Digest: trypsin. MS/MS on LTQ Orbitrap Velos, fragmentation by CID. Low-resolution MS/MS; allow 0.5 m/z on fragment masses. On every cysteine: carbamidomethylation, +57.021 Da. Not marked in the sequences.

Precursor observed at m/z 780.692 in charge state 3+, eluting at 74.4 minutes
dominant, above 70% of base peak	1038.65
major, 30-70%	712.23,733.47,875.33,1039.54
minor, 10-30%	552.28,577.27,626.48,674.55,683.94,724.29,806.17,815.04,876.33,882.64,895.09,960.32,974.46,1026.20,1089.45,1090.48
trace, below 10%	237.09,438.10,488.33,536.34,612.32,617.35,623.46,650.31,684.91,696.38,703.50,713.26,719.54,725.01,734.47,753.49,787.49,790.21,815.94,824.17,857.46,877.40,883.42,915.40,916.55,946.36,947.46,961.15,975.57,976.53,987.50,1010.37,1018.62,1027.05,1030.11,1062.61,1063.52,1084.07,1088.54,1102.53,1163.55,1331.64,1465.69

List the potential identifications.
TYGVRPPSETYDVYCYVDR - firm

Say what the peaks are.
237.09 -> a2, 552.28 -> y4, 577.27 -> b5, 617.35 -> b11-H2O^2+, 626.48 -> b11^2+, 683.94 -> b12^2+, 712.23 -> y5, 713.26 -> y5 13C, 724.29 -> b13-H2O^2+, 733.47 -> b13^2+, 806.17 -> b14-H2O^2+ or b14-NH3^2+, 815.04 -> b14^2+, 875.33 -> y6, 876.33 -> y6 13C, 882.64 -> y14^2+, 895.09 -> b15^2+, 960.32 -> y15^2+, 974.46 -> y7, 975.57 -> y7 13C, 976.53 -> b16^2+, 987.50 -> b9, 1026.20 -> b17^2+, 1038.65 -> y17^2+, 1088.54 -> b10, 1089.45 -> y8, 1090.48 -> y8 13C, 1465.69 -> b13

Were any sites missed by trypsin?
None.